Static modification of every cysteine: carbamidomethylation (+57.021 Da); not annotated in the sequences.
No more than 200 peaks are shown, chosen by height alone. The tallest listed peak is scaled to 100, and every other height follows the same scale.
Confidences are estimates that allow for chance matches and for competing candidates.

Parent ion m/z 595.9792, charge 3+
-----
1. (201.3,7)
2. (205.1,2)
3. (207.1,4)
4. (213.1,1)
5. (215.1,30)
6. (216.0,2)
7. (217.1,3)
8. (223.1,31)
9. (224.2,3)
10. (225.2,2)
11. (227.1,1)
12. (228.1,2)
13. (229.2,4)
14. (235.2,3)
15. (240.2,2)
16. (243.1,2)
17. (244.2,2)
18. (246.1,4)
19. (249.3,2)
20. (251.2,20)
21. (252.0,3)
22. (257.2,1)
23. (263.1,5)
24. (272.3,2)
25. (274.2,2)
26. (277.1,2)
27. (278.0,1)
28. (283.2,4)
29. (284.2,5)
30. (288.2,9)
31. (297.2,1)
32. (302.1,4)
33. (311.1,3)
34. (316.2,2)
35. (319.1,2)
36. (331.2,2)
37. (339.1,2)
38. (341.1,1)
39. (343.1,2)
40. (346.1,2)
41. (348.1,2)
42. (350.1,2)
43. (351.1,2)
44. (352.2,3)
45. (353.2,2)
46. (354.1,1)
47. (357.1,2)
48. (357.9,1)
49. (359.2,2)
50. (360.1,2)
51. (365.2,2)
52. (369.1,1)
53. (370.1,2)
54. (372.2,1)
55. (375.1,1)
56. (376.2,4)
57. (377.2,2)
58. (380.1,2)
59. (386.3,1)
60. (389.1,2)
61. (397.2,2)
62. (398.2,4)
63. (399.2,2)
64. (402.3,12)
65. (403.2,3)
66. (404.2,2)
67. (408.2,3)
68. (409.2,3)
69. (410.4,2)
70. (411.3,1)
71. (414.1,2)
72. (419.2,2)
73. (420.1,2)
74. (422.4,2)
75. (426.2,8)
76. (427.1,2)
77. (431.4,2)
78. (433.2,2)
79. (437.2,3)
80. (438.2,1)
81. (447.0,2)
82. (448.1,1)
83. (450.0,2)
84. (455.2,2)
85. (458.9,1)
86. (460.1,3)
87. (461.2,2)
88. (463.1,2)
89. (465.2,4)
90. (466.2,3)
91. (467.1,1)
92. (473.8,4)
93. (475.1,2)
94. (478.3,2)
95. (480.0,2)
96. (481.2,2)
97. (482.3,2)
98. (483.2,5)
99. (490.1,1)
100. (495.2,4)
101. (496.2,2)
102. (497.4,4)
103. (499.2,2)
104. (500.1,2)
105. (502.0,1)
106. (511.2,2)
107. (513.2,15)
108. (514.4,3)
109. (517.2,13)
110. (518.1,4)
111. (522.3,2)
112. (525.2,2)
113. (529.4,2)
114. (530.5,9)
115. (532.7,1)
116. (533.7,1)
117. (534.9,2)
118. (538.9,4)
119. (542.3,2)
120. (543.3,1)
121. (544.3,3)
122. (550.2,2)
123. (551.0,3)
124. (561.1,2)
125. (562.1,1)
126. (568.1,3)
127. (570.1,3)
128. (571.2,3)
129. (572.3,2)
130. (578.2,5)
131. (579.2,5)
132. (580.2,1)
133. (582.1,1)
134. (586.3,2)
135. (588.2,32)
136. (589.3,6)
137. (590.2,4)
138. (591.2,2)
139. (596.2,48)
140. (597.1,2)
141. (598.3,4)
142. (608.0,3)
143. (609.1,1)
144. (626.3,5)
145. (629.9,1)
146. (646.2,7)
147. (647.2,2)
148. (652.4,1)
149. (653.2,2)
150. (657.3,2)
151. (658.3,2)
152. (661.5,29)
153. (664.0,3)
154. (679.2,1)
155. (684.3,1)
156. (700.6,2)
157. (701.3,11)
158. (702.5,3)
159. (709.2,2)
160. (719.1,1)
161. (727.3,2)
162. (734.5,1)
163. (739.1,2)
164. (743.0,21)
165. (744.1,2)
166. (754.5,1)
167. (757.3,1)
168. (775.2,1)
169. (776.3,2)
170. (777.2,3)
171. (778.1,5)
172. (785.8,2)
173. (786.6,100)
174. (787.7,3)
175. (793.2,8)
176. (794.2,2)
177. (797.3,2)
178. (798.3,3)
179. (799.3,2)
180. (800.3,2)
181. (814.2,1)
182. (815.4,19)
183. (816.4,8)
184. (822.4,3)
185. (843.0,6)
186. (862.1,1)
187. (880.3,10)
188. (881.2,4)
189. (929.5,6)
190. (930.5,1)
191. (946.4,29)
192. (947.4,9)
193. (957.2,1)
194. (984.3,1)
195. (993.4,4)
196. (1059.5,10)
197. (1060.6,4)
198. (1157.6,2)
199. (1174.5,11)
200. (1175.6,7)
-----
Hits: {"TLSYFDIMNLADRVK": "99%"}
Formula: C80H128N20O24S; Share of listed intensity explained: 42%; Backbone bonds with an ion: 12 of 14; Source protein: Cephalosporin-C deacetylase (cah, P94388); Residues: 244-258; Order not fixed by the main ion series: T1-L2, V14-K15
Peak assignments: b2 at 215.1; y2 at 246.1; b3 at 302.1; y3 at 402.3; y3 isotope at 403.2; y7++ at 408.2; b4 at 465.2; y4 at 517.2; y4 isotope at 518.1; y9++ at 530.5; y5 at 588.2; y5 isotope at 589.3; y11++ at 661.5; y6 at 701.3; y6 isotope at 702.5; y12++ at 743.0; y13++ at 786.6; y7 at 815.4; y7 isotope at 816.4; y8 at 946.4; y8 isotope at 947.4; y9 at 1059.5; y9 isotope at 1060.6; y10 at 1174.5; y10 isotope at 1175.6

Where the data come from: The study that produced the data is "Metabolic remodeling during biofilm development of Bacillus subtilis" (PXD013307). This sample is of Bacillus subtilis subsp. subtilis NCIB 3610 = ATCC 6051 = DSM 10 origin. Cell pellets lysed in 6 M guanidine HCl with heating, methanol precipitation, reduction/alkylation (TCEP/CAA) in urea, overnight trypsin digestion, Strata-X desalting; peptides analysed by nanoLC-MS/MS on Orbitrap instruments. Sample details: strain: NCIB 3610; material: pellicle biofilm cells; time: 32 h. Digest: trypsin. Fragment ions were generated by HCD. Fragment masses are of low resolution, good to about 0.5 m/z.